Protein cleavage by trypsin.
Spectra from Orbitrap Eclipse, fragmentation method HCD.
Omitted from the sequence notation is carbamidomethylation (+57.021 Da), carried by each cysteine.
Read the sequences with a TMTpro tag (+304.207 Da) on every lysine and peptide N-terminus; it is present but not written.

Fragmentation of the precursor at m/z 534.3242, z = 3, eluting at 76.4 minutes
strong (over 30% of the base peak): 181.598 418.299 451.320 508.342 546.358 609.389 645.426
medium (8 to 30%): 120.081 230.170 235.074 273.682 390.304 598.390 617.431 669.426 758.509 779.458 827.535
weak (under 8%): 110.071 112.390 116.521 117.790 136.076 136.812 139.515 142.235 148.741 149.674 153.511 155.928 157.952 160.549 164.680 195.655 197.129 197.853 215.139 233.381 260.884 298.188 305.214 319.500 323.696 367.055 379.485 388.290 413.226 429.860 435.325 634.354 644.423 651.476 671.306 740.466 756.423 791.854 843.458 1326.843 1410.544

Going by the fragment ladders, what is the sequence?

In neutral form, the 3+ precursor at m/z 534.3242 has a mass of 1599.951 Da.

Reading from the C-terminal end, the y series starts at water plus a proton (19.018):
y1 451.320: +432.302 = K(+304.21)
y2 508.342: +57.022 = G
y3 609.389: +101.047 = T
y4 756.423: +147.034 = M(+15.99)
y5 843.458: +87.035 = S
Subtract the last y ion from the whole peptide (MH+): 757.50 = an unread stretch

b series from the N-terminal end, starting value H+ (1.007):
b1 418.299: +417.292 = L/I with the terminal +304.21
b2 546.358: +128.059 = Q
b3 645.426: +99.068 = V
b4 758.509: +113.083 = L/I

Answer: the peptide is IQVLSM[Oxidation]TGK, with calculated mass 1599.952 Da. The steps do not tell L from I, so the letters chosen there are not shown by the ladders.

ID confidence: 99%
Annotation: 546.358 b2 | 645.426 b3 | 451.320 y1 | 508.342 y2 | 418.299 b1 | 609.389 y3 | 758.509 b4 | 779.458 y5-CH4SO | 235.074 int. SM[Oxidation] | 827.535 b5-H2O | 617.431 a3 | 390.304 a1 | 843.458 y5 | 305.214 cleaved tag | 756.423 y4 | 413.226 y5-H2O(2+)